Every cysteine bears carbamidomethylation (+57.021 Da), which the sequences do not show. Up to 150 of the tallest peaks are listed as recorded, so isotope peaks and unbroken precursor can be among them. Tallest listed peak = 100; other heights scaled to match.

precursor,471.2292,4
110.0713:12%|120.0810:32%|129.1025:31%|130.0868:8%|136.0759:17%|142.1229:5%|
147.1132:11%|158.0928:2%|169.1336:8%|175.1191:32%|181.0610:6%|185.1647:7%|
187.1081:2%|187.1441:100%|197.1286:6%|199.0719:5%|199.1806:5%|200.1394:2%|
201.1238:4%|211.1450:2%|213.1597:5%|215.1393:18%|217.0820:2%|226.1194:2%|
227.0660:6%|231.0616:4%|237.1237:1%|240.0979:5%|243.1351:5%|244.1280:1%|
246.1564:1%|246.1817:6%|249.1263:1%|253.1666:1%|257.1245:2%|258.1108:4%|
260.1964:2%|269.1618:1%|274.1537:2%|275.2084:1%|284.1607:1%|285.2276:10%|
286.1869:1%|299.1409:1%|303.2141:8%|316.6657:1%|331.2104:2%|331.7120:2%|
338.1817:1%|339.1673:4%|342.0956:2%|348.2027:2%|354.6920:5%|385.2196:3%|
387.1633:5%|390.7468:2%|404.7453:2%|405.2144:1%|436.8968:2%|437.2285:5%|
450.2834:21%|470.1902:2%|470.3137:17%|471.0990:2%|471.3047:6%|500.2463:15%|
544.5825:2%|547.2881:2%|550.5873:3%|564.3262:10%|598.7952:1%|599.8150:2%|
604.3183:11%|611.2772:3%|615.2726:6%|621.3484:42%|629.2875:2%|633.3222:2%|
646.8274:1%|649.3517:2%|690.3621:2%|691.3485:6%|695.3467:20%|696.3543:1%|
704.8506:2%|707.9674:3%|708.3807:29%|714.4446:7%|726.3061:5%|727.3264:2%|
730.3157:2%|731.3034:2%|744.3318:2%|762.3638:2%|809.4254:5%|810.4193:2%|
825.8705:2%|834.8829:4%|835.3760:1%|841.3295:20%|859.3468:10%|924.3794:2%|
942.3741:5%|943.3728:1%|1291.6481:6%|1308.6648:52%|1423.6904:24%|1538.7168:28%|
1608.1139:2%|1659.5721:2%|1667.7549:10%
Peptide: TLEDDLRDDTSGNFKR
Confidence in the match: very strong, 99%
Modifications: none; Elemental formula: C77H124N24O31; Explained intensity: 59%; Bond coverage: 11 of 15; Protein: Annexin (LOC409068, A0A7M7LS63); Position in protein: 327-342; Protein's organism: Apis mellifera; Residues whose order the peaks leave open: T1-L2, L6-D9
Fragment annotation: 175.1191 -> y1 +R, 303.2141 -> y2 +K, 450.2834 -> y3 +F, 564.3262 -> y4 +N, 621.3484 -> y5 +G, 708.3807 -> y6 +S, 354.6920 -> y6^2, 809.4254 -> y7 +T, 405.2144 -> y7^2, 1308.6648 -> y11, 436.8968 -> y11^3, 1423.6904 -> y12 +D, 1538.7168 -> y13 +D, 1667.7549 -> y14 +E, 215.1393 -> b2 +TL, 158.0928 -> y1-NH3, 286.1869 -> y2-NH3, 274.1537 -> y4-NH3^2, 604.3183 -> y5-NH3, 690.3621 -> y6-H2O, 691.3485 -> y6-NH3, 1291.6481 -> y11-NH3, 825.8705 -> y14-NH3^2, 197.1286 -> b2-H2O, 187.1441 -> a2, 199.0719 -> int(DT-H2O), 217.0820 -> int(DT), 231.0616 -> int(DD), 243.1351 -> int(LE), 385.2196 -> int(DLR), 387.1633 -> int(RDD), 500.2463 -> int(DDLR), 120.0810 -> immonium F

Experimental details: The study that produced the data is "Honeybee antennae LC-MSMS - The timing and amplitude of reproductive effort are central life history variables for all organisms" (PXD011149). Origin (species): Apis mellifera. Digestion was done with trypsin. These spectra were measured on Q Exactive.